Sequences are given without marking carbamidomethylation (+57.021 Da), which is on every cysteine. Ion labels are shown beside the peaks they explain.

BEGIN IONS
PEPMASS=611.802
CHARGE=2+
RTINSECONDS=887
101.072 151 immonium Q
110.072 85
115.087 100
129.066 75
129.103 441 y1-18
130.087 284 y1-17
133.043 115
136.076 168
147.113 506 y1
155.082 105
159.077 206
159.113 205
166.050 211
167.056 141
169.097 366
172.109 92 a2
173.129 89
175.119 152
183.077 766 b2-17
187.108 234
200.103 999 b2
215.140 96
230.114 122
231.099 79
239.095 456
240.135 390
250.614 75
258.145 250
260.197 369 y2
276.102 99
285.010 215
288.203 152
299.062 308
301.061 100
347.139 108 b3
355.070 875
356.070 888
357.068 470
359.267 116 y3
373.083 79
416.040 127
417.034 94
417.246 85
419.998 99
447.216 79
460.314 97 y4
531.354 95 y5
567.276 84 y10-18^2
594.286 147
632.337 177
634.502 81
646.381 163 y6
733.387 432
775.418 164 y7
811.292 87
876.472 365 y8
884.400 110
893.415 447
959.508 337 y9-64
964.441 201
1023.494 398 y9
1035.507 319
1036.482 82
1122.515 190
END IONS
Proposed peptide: AQM(ox)TEDATVIK (0.99)
Mods: oxidation on M3
Chemical formula: C50H87N13O20S
Matched intensity: 36%
Bonds covered: 9 of 10
Precursor neutral mass: 1221.589 Da
Cleavage: one end was not made by the enzyme

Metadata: The protein sample was treated with trypsin for digestion. How were the spectra acquired? On Q Exactive HF, using HCD.